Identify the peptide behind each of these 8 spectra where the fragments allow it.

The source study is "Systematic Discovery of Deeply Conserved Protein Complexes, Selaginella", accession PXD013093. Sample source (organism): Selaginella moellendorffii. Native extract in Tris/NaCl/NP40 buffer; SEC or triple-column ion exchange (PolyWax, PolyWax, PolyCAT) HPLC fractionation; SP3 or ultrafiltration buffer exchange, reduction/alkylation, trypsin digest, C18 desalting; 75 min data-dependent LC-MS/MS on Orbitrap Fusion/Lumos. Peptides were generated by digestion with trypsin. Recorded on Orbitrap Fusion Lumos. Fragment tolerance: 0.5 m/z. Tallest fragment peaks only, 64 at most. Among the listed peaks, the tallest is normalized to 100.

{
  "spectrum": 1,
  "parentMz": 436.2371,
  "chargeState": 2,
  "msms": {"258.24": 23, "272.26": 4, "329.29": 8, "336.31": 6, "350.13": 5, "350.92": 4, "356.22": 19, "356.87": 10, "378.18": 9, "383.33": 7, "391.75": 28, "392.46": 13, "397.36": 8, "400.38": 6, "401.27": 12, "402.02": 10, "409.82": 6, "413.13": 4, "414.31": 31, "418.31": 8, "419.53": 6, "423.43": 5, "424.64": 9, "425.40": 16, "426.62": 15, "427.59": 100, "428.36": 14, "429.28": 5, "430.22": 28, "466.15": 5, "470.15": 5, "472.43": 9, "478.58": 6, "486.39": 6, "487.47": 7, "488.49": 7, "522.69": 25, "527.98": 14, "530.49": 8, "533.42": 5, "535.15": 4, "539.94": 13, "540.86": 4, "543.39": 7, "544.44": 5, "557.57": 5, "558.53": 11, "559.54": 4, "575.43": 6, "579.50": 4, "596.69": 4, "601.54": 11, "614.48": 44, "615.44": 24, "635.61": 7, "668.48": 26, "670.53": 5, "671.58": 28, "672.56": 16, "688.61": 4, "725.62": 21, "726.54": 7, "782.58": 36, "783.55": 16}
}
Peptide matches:
* KWLDAPAA (moderate)
Neutral mass: 870.460 Da
Annotation: y3 = 258.24 | y4 = 329.29 | a3 = 400.38 | parent-H2O++ = 427.59 | b4 = 543.39 | b5 = 614.48 | b5 M+1 = 615.44 | b7 = 782.58 | b7 M+1 = 783.55

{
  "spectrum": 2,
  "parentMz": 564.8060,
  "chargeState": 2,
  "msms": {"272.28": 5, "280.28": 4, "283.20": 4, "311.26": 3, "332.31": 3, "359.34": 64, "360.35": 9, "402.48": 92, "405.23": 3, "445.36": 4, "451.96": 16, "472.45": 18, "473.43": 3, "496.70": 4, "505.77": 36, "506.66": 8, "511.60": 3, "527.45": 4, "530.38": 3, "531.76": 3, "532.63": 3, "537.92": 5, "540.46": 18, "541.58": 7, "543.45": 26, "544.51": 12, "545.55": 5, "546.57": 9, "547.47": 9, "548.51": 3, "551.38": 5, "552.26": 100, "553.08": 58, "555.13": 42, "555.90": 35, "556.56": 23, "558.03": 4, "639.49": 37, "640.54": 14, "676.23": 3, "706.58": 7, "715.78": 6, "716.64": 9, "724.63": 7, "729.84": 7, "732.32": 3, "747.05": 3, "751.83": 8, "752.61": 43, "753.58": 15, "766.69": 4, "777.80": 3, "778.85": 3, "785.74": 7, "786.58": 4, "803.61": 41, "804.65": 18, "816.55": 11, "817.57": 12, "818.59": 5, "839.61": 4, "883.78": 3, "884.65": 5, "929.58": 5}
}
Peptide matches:
* EPVPYALSPR (weak)
* EPVPYAISPR (weak)
The sequence fits with Ile and with Leu.
Neutral mass: 1127.597 Da
Annotation (top candidate): y2 = 272.28 | y3 = 359.34 | y3 M+1 = 360.35 | y7++ = 402.48 | b4-H2O = 405.23 | y8++ = 451.96 | y4 = 472.45 | y4 M+1 = 473.43 | y5 = 543.45 | y5 M+1 = 544.51 | b6-H2O = 639.49 | b6-H2O M+1 = 640.54 | y6 = 706.58 | b7-H2O = 752.61 | b7-H2O M+1 = 753.58 | y7 = 803.61 | y7 M+1 = 804.65 | b8-H2O = 839.61 | y8-H2O = 884.65

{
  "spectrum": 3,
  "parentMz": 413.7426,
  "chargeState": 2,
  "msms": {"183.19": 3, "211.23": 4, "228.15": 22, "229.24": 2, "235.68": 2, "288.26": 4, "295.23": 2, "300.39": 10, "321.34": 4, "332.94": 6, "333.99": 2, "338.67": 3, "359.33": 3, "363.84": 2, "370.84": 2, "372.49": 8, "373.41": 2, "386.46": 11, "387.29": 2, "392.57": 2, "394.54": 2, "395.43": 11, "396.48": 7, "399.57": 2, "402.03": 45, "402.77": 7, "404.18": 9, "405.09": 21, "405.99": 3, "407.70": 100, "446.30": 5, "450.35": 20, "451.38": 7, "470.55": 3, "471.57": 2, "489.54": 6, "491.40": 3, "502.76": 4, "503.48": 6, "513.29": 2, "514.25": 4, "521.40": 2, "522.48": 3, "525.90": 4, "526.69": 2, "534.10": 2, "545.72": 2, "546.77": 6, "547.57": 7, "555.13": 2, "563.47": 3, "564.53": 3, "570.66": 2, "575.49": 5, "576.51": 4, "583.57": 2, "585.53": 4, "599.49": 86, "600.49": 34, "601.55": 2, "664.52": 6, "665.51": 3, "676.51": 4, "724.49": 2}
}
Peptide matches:
* LNPDVIR (very weak)
Neutral mass: 825.471 Da
Annotation: b2-NH3 = 211.23 | b2 = 228.15 | y2 = 288.26 | y5++ = 300.39 | y5 = 599.49 | y5 M+1 = 600.49

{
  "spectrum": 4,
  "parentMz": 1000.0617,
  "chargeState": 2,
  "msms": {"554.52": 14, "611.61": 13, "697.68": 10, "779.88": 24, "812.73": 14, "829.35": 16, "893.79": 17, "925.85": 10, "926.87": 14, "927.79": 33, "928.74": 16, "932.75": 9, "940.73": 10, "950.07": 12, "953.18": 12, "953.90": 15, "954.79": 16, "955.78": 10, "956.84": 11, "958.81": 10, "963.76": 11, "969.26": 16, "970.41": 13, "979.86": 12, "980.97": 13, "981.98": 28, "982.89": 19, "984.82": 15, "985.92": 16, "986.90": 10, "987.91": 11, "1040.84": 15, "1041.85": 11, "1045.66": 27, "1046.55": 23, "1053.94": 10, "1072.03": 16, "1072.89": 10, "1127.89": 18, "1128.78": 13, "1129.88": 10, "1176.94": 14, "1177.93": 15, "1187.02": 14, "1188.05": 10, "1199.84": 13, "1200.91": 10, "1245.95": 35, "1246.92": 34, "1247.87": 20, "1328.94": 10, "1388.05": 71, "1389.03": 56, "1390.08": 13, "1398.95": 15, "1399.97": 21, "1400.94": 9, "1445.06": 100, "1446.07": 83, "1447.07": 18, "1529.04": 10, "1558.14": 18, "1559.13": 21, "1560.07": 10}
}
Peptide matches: no confident match
Neutral mass: 1998.109 Da

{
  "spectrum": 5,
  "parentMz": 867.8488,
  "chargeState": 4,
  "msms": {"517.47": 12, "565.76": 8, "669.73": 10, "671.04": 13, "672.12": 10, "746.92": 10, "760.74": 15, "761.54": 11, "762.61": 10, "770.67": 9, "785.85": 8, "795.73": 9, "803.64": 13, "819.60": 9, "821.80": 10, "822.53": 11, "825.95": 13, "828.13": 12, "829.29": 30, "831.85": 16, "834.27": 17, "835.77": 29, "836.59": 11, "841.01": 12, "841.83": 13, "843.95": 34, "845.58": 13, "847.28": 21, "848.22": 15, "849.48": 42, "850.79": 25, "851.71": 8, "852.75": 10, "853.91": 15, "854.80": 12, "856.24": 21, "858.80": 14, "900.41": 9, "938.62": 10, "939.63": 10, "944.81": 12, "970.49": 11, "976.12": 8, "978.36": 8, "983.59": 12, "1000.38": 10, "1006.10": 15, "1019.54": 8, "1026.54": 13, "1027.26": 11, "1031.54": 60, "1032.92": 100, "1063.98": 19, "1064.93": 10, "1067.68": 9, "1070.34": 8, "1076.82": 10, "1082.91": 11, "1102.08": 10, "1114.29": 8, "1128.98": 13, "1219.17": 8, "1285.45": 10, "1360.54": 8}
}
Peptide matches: no reliable match
Neutral mass: 3467.366 Da

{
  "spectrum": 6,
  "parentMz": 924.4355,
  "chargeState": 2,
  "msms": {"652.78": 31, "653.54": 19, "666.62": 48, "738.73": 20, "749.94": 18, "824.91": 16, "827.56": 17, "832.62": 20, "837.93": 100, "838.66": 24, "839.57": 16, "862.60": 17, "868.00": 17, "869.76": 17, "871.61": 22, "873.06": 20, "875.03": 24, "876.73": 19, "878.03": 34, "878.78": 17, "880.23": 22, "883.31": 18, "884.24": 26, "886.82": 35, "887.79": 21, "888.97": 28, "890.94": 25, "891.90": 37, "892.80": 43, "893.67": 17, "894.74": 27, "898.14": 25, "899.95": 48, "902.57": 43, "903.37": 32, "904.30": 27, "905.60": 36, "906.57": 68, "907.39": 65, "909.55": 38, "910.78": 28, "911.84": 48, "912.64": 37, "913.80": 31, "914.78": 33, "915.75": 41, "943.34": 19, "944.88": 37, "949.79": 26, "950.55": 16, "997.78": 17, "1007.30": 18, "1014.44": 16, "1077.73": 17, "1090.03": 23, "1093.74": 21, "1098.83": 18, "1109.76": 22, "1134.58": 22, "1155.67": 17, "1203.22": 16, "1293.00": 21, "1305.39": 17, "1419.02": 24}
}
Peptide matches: unknown
Neutral mass: 1846.856 Da

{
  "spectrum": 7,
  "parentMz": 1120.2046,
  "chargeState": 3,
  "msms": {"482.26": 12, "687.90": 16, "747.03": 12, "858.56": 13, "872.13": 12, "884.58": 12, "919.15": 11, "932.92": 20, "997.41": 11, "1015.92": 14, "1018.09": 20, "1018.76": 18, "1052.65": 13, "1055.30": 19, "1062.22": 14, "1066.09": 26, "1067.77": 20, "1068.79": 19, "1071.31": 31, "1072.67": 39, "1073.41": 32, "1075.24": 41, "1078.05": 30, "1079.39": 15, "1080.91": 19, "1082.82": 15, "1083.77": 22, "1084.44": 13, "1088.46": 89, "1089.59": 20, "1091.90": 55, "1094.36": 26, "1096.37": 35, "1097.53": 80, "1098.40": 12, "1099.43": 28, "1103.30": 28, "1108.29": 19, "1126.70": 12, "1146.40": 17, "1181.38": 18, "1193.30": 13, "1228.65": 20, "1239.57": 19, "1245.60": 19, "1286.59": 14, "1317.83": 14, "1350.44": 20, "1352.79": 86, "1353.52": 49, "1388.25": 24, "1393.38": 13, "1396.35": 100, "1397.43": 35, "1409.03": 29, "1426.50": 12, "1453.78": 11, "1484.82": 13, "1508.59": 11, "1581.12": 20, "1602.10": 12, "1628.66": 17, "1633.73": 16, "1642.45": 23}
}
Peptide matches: no reliable match
Neutral mass: 3357.592 Da

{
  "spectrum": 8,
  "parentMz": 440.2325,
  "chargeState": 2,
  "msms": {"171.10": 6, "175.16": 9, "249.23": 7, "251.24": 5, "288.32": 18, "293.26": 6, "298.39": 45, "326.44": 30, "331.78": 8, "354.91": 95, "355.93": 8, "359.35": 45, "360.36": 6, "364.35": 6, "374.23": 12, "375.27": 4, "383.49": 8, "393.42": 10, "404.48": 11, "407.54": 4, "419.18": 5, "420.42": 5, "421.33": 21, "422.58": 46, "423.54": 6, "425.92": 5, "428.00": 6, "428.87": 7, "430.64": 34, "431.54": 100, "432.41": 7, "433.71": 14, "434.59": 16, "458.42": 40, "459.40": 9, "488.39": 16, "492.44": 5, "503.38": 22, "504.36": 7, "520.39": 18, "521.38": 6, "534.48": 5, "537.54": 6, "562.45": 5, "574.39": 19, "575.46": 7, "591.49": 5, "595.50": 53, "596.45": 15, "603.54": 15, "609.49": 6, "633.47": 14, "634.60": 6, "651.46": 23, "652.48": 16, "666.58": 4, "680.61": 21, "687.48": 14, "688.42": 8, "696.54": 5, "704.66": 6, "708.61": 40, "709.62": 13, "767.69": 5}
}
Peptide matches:
* EVYEALR (strong)
Formula: C39H62N10O13
Theoretical neutral mass: 878.4498 Da
Error: +0.8 ppm
Neutral mass: 878.450 Da
Annotation: y1 = 175.16 | y2 = 288.32 | y5++ = 326.44 | y3 = 359.35 | y3 M+1 = 360.36 | a3 = 364.35 | b3-H2O = 374.23 | b3-H2O M+1 = 375.27 | parent-H2O++ = 431.54 | y4 = 488.39 | b4-H2O = 503.38 | b4-H2O M+1 = 504.36 | b5-H2O = 574.39 | b5-H2O M+1 = 575.46 | y5-H2O = 633.47 | y5-H2O M+1 = 634.60 | y5 = 651.46 | b6-H2O = 687.48 | b6-H2O M+1 = 688.42